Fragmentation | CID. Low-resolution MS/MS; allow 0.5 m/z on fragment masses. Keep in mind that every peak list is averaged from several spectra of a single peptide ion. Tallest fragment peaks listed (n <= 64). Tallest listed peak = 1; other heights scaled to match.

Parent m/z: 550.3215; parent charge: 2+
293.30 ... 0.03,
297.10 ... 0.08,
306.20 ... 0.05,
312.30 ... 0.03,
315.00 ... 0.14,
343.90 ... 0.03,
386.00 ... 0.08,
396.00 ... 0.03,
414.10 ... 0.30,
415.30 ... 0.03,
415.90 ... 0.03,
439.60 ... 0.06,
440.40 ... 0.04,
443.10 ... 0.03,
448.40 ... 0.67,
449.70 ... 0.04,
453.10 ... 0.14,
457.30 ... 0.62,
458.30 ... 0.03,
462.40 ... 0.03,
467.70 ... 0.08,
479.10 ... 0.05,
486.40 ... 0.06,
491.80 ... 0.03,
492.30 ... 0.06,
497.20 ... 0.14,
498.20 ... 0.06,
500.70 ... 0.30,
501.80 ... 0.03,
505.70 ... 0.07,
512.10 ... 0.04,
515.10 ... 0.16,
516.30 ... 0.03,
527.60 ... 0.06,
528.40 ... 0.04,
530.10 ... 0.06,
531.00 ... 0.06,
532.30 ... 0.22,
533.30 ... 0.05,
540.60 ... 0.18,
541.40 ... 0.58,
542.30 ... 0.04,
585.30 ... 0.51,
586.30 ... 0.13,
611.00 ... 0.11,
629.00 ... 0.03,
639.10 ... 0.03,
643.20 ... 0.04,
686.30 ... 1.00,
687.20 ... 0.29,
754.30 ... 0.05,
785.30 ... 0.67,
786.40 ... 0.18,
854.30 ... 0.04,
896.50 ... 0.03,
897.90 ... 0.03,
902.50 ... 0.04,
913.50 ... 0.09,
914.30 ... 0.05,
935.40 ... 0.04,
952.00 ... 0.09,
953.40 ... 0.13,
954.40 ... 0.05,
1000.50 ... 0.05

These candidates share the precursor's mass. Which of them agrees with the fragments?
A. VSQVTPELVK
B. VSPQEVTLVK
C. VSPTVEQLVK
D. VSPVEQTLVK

Best fit: A
The matched b and y ions number 14 for A, 7 for B, 6 for C and 7 for D.

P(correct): 99%
Marked peaks:
- y5, 585.30
- y6, 686.30
- y7, 785.30
- y8, 913.50
- y8++, 457.30
- y9, 1000.50
- y9++, 500.70
- b3, 315.00
- b4, 414.10
- b5, 515.10
- b8, 854.30
- b9, 953.40
- b3-H2O, 297.10
- b4-H2O, 396.00
- b5-H2O, 497.20
- b9-H2O, 935.40
- a4, 386.00
- precursor-H2O++, 541.40
- b4 isotope, 415.30
- y5 isotope, 586.30
- y6 isotope, 687.20
- y7 isotope, 786.40
- b9 isotope, 954.40